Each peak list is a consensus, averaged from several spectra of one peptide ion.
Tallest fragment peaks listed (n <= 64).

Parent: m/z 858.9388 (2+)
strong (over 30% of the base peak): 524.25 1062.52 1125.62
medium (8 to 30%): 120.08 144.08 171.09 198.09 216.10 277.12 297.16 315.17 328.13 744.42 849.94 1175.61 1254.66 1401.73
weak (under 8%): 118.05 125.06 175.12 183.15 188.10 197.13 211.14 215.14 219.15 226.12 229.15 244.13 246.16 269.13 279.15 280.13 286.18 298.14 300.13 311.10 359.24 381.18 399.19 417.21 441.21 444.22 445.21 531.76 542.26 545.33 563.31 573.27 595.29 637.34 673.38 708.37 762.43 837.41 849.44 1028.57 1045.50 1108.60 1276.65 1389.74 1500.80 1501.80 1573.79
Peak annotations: 175.12: y_1 +R | 246.16: y_2 +A | 359.24: y_3 +I | 673.38: y_5 +QW | 744.42: y_6 +A | 1028.57: y_9 +GNI | 1125.62: y_10 +P | 563.31: y_10 2+ | 1254.66: y_11 +E | 1501.80: y_13 +VF(deam) | 216.10: b_2 +QS | 315.17: b_3 +V | 1108.60: y_10-NH3 | 198.09: b_2-H2O | 297.16: b_3-H2O | 298.14: b_3-NH3 | 445.21: b_4-H2O | 188.10: a_2 | 849.94: parent-H2O 2+ | 269.13: PGN internal | 120.08: immonium F
Best candidate: QSVF(deam)EPGNIAQWIAR
How sure: 99%
Mods: deamidation on F4; Calculated monoisotopic mass: 1715.8631 Da; Protein: DNA mismatch repair protein MutL (mutL, P23367); Position in protein: 549-563; Stretches of unproven order: Q1-S2, G7-I9, Q11-W12

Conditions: organism=Escherichia coli. Fragment ions were generated by HCD.